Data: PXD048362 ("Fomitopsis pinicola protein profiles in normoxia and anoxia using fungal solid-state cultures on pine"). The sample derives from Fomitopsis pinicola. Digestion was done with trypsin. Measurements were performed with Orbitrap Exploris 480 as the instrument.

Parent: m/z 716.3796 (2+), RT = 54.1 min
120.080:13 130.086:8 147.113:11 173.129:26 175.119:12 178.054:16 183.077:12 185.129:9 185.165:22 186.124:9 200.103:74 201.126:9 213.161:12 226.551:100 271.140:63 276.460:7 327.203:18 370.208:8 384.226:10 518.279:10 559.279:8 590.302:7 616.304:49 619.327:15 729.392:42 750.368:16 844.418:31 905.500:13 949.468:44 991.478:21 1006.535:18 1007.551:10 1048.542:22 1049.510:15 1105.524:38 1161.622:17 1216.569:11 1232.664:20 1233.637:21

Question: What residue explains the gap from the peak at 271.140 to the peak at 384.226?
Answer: The gap comes to 113.086. The residue that fits is leucine or isoleucine (L/I), residue mass 113.084.

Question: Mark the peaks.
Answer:
- y1-NH3+, 130.086
- y1+, 147.113
- b2-NH3+, 183.077
- b2+, 200.103
- b3+, 271.140
- b4+, 384.226
- y4+, 518.279
- y5+, 619.327
- y6+, 750.368
- y8+, 949.468
- y9+, 1048.542
- y10+, 1161.622
- y11+, 1232.664

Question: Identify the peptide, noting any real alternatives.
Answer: AQALVAQMTLEEK, 85%; alternatively AQALVAQMTIEEK, 15%
Looks chimeric with: SLQNFDIGGPTER (2+, m/z 717.35): y1+ 175.119, y6+ 616.304, y7+ 729.392, y8+ 844.418, y10+ 1105.524